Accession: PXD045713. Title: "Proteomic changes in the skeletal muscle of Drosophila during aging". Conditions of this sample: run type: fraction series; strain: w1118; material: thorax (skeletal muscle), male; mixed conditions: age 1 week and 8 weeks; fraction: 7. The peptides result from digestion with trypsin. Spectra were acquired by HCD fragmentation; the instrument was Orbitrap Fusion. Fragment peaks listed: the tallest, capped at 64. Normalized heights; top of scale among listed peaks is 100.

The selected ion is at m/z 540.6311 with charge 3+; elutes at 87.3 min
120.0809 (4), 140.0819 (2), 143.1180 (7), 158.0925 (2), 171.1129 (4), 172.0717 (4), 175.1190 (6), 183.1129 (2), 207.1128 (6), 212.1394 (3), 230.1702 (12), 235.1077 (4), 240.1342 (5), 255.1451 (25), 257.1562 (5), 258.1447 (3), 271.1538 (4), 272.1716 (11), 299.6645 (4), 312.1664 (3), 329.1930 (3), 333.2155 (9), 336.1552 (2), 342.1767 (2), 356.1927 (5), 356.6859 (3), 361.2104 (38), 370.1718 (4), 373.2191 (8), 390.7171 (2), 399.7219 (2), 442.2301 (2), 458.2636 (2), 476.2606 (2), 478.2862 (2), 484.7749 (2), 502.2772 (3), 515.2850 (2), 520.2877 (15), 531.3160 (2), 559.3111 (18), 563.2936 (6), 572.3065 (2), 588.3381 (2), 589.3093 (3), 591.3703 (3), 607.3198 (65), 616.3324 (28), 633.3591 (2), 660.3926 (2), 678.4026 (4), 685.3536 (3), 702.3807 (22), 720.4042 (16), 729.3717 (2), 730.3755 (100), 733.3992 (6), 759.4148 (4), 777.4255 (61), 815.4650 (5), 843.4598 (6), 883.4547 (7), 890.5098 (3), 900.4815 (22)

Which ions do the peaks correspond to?
175.1190 [y1], 272.1716 [y2], 373.2191 [y3], 520.2877 [y4], 607.3198 [y5], 720.4042 [y6], 777.4255 [y7], 890.5098 [y8], 361.2104 [b1], 458.2636 [b2], 559.3111 [b3], 616.3324 [b4], 730.3755 [b5], 843.4598 [b6], 900.4815 [b7], 158.0925 [y1-NH3], 255.1451 [y2-NH3], 356.1927 [y3-NH3], 502.2772 [y4-H2O], 589.3093 [y5-H2O], 759.4148 [y7-H2O], 883.4547 [b7-NH3], 333.2155 [a1], 531.3160 [a3], 588.3381 [a4], 702.3807 [a5], 815.4650 [a6], 143.1180 [int. IG-CO], 171.1129 [int. IG], 172.0717 [int. GN], 207.1128 [int. SF-CO], 235.1077 [int. SF], 240.1342 [int. GIS-H2O], 258.1447 [int. GIS], 336.1552 [int. SFT], 342.1767 [int. GNIG], 370.1718 [int. PTGN], 120.0809 [imm(F)], 230.1702 [whole tag]

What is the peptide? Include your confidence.
[+229.1629]-MPTGNIGISFTPR
Assignment confidence: secure, 99%